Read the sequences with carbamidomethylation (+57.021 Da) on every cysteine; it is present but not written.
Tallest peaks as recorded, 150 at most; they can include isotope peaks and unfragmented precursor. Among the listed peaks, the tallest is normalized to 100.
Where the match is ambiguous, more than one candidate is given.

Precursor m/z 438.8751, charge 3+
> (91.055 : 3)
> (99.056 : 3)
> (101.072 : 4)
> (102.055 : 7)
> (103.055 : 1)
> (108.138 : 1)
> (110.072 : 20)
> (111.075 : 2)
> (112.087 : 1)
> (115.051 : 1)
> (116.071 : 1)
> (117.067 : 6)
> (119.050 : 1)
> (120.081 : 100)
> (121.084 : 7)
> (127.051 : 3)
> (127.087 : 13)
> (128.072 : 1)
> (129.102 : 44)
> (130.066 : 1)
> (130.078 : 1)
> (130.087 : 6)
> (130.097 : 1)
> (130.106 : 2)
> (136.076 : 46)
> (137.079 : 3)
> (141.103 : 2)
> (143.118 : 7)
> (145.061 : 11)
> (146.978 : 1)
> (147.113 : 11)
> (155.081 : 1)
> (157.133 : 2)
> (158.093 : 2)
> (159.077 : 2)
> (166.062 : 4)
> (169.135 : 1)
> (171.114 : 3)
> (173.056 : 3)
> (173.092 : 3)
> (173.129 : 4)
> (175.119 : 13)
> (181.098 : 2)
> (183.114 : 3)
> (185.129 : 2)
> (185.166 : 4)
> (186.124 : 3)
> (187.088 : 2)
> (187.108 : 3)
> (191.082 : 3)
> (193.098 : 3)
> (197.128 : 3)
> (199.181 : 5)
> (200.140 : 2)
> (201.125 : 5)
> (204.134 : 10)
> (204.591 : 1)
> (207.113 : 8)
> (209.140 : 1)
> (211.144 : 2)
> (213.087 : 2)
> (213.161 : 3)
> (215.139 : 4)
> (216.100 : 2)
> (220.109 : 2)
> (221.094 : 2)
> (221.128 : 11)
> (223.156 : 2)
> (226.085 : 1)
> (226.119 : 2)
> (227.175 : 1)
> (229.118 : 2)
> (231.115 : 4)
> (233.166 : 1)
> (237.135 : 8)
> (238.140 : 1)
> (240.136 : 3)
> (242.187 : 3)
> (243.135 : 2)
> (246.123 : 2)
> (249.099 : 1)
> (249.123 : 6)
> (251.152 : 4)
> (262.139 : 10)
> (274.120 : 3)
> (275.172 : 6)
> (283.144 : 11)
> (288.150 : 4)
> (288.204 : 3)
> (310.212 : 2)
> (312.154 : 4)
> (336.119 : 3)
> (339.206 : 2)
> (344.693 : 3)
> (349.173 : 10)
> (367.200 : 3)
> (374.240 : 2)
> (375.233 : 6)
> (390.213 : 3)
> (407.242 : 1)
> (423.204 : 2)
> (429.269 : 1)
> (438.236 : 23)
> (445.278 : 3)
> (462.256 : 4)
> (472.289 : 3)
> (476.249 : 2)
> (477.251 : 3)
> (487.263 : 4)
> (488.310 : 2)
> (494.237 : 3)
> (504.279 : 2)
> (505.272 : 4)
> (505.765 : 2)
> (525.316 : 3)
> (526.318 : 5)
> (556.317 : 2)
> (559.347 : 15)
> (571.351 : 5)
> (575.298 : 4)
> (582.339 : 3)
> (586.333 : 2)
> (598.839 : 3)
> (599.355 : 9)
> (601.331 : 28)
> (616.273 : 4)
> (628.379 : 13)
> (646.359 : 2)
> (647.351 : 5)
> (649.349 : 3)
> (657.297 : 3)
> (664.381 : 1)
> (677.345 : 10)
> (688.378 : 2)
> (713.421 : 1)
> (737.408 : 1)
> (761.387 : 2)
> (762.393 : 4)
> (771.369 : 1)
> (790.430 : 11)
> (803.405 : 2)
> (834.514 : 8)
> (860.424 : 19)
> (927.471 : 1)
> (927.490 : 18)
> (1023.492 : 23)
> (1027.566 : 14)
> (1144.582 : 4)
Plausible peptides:
  GSFYGDLHAYGK	0.99
Chemical formula: C61H83N15O18
Monoisotopic mass: 1313.6041 Da
Precursor error: -0.4 ppm
Cleavages seen: 9 of 11
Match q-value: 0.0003
Precursor neutral mass: 1313.603 Da
Residues the ladder does not order: G1-S2, H8-A9
Assignments: 110.072 is Imm-H, 111.075 is Imm-H iso1, 117.067 is a2, 120.081 is Imm-F, 121.084 is Imm-F iso1, 127.051 is b2-H2O, 129.102 is y1-H2O, 130.087 is y1-NH3, 136.076 is Imm-Y, 137.079 is Imm-Y iso1, 145.061 is b2, 147.113 is y1, 186.124 is y2-H2O, 187.108 is y2-NH3, 204.134 is y2, 274.120 is b3-H2O, 288.150 is y5^2, 336.119 is int YGD, 344.693 is y6^2, 367.200 is y3, 575.298 is y5, 688.378 is y6, 803.405 is y7, 860.424 is y8, 1023.492 is y9

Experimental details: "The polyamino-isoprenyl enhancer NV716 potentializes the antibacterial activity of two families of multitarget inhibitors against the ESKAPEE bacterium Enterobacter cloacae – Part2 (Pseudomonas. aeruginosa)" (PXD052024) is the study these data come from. Organism(s): Pseudomonas aeruginosa BWHPSA046. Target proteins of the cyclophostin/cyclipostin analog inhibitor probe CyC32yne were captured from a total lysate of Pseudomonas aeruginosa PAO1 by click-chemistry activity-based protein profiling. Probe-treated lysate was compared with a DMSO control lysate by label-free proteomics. Conditions of this sample: strain: PAO1; material: total cell lysate; extract: streptavidin enrichment of desthiobiotin-clicked proteins. enzyme=trypsin. These spectra were measured on Q Exactive Plus. These are deconvoluted peaks, so an ion of higher charge, the precursor included, can appear at its 1+ m/z.